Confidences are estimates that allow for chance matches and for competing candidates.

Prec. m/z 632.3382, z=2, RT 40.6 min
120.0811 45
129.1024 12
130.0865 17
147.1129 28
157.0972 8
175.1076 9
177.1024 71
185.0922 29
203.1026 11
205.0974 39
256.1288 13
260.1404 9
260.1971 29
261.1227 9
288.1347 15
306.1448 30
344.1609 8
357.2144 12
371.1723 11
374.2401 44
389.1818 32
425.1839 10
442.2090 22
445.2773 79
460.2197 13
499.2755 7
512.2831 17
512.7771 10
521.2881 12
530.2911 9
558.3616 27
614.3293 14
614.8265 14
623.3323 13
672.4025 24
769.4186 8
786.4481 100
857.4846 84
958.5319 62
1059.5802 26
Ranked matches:
1) GFTTANNIANLK (high, 99%)
Precursor error: -0.0 ppm | Explained intensity: 85% | From protein: Cyclin-dependent kinase 2-interacting protein (CINP, Q9BW66) | Location: 44-55
Annotated peaks:
120.0811 → immonium F
129.1024 → y1-H2O
130.0865 → y1-NH3
147.1129 → y1
175.1076 → int(TT-CO)
177.1024 → a2
185.0922 → int(TT-H2O)
203.1026 → int(TT)
205.0974 → b2
260.1971 → y2
288.1347 → b3-H2O
306.1448 → b3
357.2144 → y3-NH3
374.2401 → y3
389.1818 → b4-H2O
445.2773 → y4
460.2197 → b5-H2O
521.2881 → y10-H2O++
530.2911 → y10++
558.3616 → y5
623.3323 → precursor-H2O++
672.4025 → y6
769.4186 → y7-NH3
786.4481 → y7
857.4846 → y8
958.5319 → y9
1059.5802 → y10

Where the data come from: Taxon: Homo sapiens. Fragmentation mode: HCD.